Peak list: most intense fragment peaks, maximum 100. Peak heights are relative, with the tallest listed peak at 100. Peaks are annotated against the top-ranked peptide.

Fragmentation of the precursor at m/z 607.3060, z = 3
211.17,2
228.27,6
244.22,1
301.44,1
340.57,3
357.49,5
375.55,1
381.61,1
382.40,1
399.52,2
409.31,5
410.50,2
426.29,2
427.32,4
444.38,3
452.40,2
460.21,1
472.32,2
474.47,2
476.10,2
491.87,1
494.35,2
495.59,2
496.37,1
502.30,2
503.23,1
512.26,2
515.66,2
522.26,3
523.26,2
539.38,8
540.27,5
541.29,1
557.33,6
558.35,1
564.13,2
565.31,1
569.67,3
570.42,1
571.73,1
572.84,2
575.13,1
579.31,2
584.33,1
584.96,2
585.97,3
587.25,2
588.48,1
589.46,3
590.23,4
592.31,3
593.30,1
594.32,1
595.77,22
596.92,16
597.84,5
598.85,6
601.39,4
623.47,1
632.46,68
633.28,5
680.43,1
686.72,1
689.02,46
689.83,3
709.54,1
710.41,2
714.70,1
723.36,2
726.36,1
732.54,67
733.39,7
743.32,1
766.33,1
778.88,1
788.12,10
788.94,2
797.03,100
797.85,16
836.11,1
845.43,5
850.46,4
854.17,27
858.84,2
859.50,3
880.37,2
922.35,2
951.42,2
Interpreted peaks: 632.46 = y12++ | 689.02 = y13++ | 732.54 = y14++ | 797.03 = y15++ | 854.17 = y16++ | 228.27 = b2 | 444.38 = b4 | 557.33 = b5 | 788.12 = y15-H2O++ | 211.17 = b2-NH3 | 427.32 = b4-NH3 | 539.38 = y10++ or b5-H2O | 558.35 = b5 13C
Putative peptide: LNESLADSSSSKPELSR, high
Formula: C74H126N22O31
Calculated mass: 1818.8959 Da
Mass error: +0.1 ppm
Share of listed intensity explained: 62%
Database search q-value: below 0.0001
Protein's organism: Bemisia tabaci
Observed mass: 1818.896 Da
Stretches of unproven order: A6-R17

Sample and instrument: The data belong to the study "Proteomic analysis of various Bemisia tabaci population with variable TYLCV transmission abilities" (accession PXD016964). Origin (species): Bemisia tabaci. Experimental condition: material: whole adult insects; medium: cotton seedlings. Proteins were subjected to digestion with trypsin. Recorded on LTQ Orbitrap Velos. Fragment m/z values are accurate only to about 0.5.